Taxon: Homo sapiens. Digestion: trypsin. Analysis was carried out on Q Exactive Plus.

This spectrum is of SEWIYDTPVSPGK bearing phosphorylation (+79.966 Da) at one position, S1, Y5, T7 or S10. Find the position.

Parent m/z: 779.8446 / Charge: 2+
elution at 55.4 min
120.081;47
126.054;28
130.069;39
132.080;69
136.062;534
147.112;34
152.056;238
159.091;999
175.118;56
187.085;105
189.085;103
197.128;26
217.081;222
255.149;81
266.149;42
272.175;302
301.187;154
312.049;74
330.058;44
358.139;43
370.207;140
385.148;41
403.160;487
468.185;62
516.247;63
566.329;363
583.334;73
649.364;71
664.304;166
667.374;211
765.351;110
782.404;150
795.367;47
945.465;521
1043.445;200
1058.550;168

The modification is on S10: SEWIYDTPVS(ph)PGK. Agreement with y4 at 468.185 and y6 at 664.304 is found for S10 but not for T7. Judged by y4 at 468.185, y6 at 664.304 and y7 at 765.351, the fit is to S10 and not to Y5. Fits S10, not S1: b2 at 217.081, b3 at 403.160 and y9 at 1043.445.

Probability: 0.99
Peak labels: 147.11 -> y1 | 301.19 -> y3 | 468.19 -> y4 | 664.30 -> y6 | 765.35 -> y7 | 1043.45 -> y9 | 217.08 -> b2 | 403.16 -> b3 | 516.25 -> b4 | 370.21 -> y4-H3PO4 | 566.33 -> y6-H3PO4 | 667.37 -> y7-H3PO4 | 782.40 -> y8-H3PO4 | 945.47 -> y9-H3PO4 | 1058.55 -> y10-H3PO4 | 385.15 -> b3-H2O | 189.09 -> a2 | 197.13 -> internal PV | 159.09 -> imm W